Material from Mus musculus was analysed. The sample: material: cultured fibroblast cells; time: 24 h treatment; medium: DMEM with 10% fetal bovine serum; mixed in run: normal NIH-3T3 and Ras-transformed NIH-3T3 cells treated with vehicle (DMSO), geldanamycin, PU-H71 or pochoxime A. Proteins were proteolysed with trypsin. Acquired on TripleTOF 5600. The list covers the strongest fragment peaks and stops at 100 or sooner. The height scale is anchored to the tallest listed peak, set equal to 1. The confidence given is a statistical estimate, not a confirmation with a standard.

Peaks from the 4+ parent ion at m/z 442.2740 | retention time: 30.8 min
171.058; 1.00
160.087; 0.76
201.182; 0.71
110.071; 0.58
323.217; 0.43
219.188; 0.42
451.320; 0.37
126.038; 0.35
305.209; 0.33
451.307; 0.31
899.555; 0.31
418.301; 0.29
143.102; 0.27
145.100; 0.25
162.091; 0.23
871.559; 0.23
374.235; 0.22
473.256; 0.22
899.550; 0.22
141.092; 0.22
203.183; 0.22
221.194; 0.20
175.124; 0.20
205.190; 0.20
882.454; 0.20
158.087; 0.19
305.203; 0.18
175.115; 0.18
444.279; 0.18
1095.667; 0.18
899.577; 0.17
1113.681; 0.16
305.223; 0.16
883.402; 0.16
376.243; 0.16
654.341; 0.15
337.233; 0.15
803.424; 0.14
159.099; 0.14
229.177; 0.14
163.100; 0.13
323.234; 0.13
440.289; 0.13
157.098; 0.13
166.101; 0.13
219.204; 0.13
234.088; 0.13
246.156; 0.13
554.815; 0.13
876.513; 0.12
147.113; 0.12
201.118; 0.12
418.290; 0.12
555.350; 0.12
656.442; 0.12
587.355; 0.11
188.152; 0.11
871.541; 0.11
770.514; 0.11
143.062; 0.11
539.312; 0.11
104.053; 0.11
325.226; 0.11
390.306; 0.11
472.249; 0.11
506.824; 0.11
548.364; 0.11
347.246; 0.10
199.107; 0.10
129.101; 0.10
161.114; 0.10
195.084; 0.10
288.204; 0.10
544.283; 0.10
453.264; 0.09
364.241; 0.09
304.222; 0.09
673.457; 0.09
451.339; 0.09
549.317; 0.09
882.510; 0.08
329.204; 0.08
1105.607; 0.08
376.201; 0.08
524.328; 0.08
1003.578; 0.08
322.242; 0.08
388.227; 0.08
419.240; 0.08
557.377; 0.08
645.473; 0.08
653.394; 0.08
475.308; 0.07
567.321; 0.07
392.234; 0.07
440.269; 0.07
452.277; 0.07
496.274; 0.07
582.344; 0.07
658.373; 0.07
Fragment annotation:
451.320  y1
582.344  y2
653.394  y3
673.457  b3
337.233  b3²⁺
770.514  b4
899.555  b5
506.824  b6²⁺
1113.681  b7
658.373  b9²⁺
557.377  b2-NH3
656.442  b3-NH3
1095.667  b7-H2O
645.473  a3
871.559  a5
104.053  immonium M
305.209  cleaved tag
Assignment: [iTRAQ8plex]-RIVPEITAMK[iTRAQ8plex] - 0.90
PTMs: an iTRAQ 8-plex tag on the N-terminus and an iTRAQ 8-plex tag on K10
Molecular formula: C65[13C]14H140N20[15N]2O20S
Precursor error: -4.3 ppm
Matched intensity: 15%
Bond coverage: 7 of 9
From protein: DNA topoisomerase 2-beta (Top2b, Q64511)
Organism: Mus musculus
Order not shown by the fragments: R1-V3